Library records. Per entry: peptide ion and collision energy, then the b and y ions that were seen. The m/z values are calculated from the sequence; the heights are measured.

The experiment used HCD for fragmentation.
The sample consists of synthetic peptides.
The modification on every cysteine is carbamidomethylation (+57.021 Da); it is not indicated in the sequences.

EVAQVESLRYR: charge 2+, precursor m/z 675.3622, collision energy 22
175.119 41 y1
229.118 20 b2
428.214 19 b4
527.282 18 b5
561.307 57 y9²⁺
610.841 100 y10²⁺
656.325 26 b6
694.399 43 y5
1012.542 20 b9

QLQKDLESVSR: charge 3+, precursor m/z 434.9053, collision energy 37
175.119 38 y1
181.113 1 y3²⁺
242.150 6 b2
262.151 39 y2
361.219 23 y3
370.208 1 b3
448.251 100 y4
467.254 3 y8²⁺
531.283 3 y9²⁺
577.294 44 y5
690.378 16 y6
805.405 16 y7
933.500 3 y8

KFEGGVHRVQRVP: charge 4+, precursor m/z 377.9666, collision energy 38
116.071 49 y1
215.139 4 y2
276.171 4 b2
297.847 15 y7³⁺
371.240 8 y3
377.738 21 y6²⁺
446.267 100 y7²⁺
495.801 12 y8²⁺
499.299 13 y4
524.312 15 y9²⁺
552.823 89 y10²⁺
598.367 23 y5
617.344 54 y11²⁺

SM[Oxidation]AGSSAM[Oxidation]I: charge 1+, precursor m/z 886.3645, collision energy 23
235.075 5 b2
279.137 20 y2
306.112 9 b3
350.174 11 y3
363.133 14 b4
437.206 27 y4
450.165 33 b5
524.238 22 y5
537.197 26 b6
581.260 40 y6
608.234 83 b7
652.297 98 y7
755.270 100 b8
799.332 5 y8

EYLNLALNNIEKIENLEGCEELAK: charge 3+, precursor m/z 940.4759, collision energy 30
147.113 22 y1
218.150 25 y2
293.113 12 b2
331.234 26 y3
406.197 100 b3
460.277 19 y4
520.240 8 b4
589.319 17 y5
633.324 20 b5
704.361 7 b6
749.350 11 y6
766.885 8 y13²⁺
806.371 63 y7
831.406 6 y14²⁺
935.414 50 y8
1001.991 20 y17²⁺
1048.498 20 y9
1094.052 17 y19²⁺
1162.541 36 y10
1207.615 9 y21²⁺
1291.583 43 y11
1404.667 21 y12
1532.762 8 y13

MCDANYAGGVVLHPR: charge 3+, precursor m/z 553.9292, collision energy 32
175.119 9 y1
205.119 8 y3²⁺
261.661 5 y4²⁺
272.172 51 y2
292.078 21 b2
311.195 13 y5²⁺
360.729 6 y6²⁺
389.240 6 y7²⁺
407.105 13 b3
409.231 44 y3
417.751 13 y8²⁺
453.269 12 y9²⁺
478.142 6 b4
522.315 55 y4
534.801 8 y10²⁺
591.823 6 y11²⁺
592.185 29 b5
621.383 76 y5
627.341 7 y12²⁺
684.855 15 y13²⁺
720.452 11 y6
755.249 21 b6
764.870 19 y14²⁺
777.473 23 y7
826.286 3 b7
834.494 100 y8
905.532 42 y9
940.329 8 b9
1039.397 3 b10
1068.595 8 y10
1182.638 3 y11
1253.675 1 y12